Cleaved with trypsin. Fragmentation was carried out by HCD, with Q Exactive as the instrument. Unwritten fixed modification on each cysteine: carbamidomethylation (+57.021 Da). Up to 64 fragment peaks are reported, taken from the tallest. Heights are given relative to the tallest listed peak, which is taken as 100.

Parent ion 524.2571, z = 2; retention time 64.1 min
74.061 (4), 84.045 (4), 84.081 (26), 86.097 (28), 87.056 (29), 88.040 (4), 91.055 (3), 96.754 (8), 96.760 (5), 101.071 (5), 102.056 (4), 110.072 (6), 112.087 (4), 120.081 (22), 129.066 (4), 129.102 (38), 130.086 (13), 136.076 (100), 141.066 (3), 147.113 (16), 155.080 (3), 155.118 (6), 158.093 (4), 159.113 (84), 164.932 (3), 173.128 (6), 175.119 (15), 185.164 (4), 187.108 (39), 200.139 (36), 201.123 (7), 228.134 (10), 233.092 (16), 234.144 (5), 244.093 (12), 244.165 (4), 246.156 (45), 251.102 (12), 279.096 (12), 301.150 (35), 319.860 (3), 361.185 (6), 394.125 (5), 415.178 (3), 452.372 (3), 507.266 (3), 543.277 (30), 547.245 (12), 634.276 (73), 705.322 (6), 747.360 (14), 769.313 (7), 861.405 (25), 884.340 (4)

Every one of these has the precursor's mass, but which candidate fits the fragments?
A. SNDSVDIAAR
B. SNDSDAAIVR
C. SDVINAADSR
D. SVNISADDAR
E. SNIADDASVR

(D)
Ion matches (b and y): 2 for A, 1 for B, 1 for C, 9 for D and 1 for E.

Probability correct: 99%
Explained peaks:
* 175.12 = y1 +R
* 246.16 = y2 +A
* 361.19 = y3 +D
* 547.25 = y5 +AD
* 634.28 = y6 +S
* 747.36 = y7 +I
* 861.41 = y8 +N
* 187.11 = b2 +SV
* 301.15 = b3 +N
* 158.09 = y1-NH3
* 159.11 = a2
* 173.13 = int(IS-CO)
* 200.14 = int(NI-CO)
* 201.12 = int(IS)
* 228.13 = int(NI)
* 86.10 = imm L/I
* 87.06 = imm N
* 88.04 = imm D
* 112.09 = imm R-NH3